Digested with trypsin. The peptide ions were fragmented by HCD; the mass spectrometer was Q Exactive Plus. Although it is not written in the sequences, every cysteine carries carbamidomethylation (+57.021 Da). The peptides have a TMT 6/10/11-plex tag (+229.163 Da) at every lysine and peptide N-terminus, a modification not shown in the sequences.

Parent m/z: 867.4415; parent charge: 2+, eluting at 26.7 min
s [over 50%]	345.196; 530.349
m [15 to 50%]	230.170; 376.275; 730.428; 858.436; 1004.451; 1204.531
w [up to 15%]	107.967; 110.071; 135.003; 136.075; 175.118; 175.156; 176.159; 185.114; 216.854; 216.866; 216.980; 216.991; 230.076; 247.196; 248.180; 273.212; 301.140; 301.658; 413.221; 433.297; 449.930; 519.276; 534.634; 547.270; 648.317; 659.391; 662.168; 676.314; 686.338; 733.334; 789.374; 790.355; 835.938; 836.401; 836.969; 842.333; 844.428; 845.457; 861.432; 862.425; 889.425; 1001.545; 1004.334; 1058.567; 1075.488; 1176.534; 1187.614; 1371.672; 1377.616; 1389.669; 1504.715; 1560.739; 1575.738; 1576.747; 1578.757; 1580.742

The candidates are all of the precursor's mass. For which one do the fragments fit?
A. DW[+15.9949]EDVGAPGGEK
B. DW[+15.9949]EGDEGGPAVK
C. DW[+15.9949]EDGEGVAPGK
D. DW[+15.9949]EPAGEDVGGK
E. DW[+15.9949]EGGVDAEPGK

Candidate E, DW[+15.9949]EGGVDAEPGK. Matched ions (b and y): 7 for A, 9 for B, 10 for C, 8 for D and 18 for E.

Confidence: highly likely
Fragment annotation: 230.170 cleaved tag | 345.196 b1 | 376.275 y1 | 433.297 y2 | 519.276 a2 | 530.349 y3 | 547.270 b2 | 648.317 a3 | 659.391 y4 | 676.314 b3 | 686.338 y11-H2O 2+ | 730.428 y5 | 733.334 b4 | 790.355 b5 | 845.457 y6 | 858.436 precursor-H2O 2+ | 861.432 a6 | 889.425 b6 | 1001.545 y8 | 1004.451 b7 | 1058.567 y9 | 1075.488 b8 | 1176.534 a9 | 1187.614 y10 | 1204.531 b9 | 1371.672 y11-H2O